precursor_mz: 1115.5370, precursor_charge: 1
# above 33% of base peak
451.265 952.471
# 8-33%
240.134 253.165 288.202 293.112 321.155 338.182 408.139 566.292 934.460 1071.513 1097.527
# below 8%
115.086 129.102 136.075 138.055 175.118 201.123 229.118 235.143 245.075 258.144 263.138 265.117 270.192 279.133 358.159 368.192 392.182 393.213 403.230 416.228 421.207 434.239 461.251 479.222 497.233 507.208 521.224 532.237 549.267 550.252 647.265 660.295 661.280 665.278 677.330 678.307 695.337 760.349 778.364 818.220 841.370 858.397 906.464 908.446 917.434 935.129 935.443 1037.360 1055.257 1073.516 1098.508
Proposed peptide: GTVYEDLRY, 99%
PTMs: none; Calculated mass: 1114.5295 Da; Precursor mass error: +0.2 ppm; Backbone bonds with an ion: 6 of 8
Fragment annotation: [(136.08, "imm Y"), (201.12, "int TV"), (229.12, "int DL"), (235.14, "int VY-CO"), (245.08, "int ED"), (258.14, "b3"), (263.14, "int VY"), (265.12, "int YE-CO"), (270.19, "int LR"), (293.11, "int YE"), (338.18, "y2"), (358.16, "int EDL"), (392.18, "int VYE"), (393.21, "a4"), (408.14, "int YED"), (421.21, "b4"), (451.27, "y3"), (507.21, "int VYED"), (521.22, "int YEDL"), (532.24, "b5-H2O"), (549.27, "y4-NH3"), (550.25, "b5"), (566.29, "y4"), (647.27, "b6-H2O"), (665.28, "b6"), (677.33, "y5-H2O"), (678.31, "y5-NH3"), (695.34, "y5"), (760.35, "b7-H2O"), (778.36, "b7"), (841.37, "y6-NH3"), (858.40, "y6"), (906.46, "a8"), (917.43, "b8-NH3"), (934.46, "b8"), (1097.53, "prec-H2O"), (1098.51, "prec-NH3")]

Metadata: In terms of species, the sample is from Homo sapiens. Conditions of this sample: strain: C8166; material: T cell line cells; treatment: uninfected; extract: HLA class I-bound peptides (W6/32 immunoprecipitation). Proteolytic digestion was not part of the sample preparation. MS used: Orbitrap Fusion Lumos.